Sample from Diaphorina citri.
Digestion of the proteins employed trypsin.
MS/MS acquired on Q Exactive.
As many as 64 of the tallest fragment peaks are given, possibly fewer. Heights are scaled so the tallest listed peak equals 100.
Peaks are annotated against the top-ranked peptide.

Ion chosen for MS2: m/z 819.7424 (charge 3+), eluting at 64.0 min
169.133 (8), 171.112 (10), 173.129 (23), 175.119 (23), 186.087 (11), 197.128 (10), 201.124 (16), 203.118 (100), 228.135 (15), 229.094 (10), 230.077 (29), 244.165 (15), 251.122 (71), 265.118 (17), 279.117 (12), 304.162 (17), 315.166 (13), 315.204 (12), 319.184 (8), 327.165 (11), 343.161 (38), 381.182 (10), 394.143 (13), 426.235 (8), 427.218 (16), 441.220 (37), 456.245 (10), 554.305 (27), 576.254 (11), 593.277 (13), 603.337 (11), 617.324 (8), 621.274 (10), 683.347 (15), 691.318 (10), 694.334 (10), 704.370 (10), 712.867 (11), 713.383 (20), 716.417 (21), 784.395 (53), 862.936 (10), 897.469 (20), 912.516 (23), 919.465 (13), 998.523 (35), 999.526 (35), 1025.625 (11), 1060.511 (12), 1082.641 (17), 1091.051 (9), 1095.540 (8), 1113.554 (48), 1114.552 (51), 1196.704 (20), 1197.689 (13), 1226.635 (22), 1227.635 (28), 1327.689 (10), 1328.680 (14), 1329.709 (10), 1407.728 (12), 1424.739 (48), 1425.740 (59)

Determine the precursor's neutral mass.
Computed: 2456.205 Da. Method: (m/z − 1.00728) × 3.

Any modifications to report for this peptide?
No, nothing to report.

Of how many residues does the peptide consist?
22 residues long.

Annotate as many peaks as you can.
251.122 [a2] | 1425.740 [y12 isotope] | 784.395 [y6] | 1114.552 [y9 isotope] | 1113.554 [y9] | 1424.739 [y12] | 343.161 [DGGL internal] | 441.220 [y3] | 999.526 [y8 isotope] | 998.523 [y8] | 230.077 [DGG internal] | 1227.635 [y10 isotope] | 554.305 [y4] | 175.119 [y1] | 1226.635 [y10] | 304.162 [y2] | 427.218 [PTLD internal] | 683.347 [y5] | 228.135 [GGL internal] | 394.143 [b3] | 593.277 [a6] | 279.117 [b2] | 712.867 [y12^2] | 1327.689 [y11] | 621.274 [b6] | 426.235 [NPTL internal] | 1095.540 [y9-18]

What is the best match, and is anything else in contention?
FMDGGLIANNPTLDTLTEIHER
Probability: 99%
Lower-ranked matches: none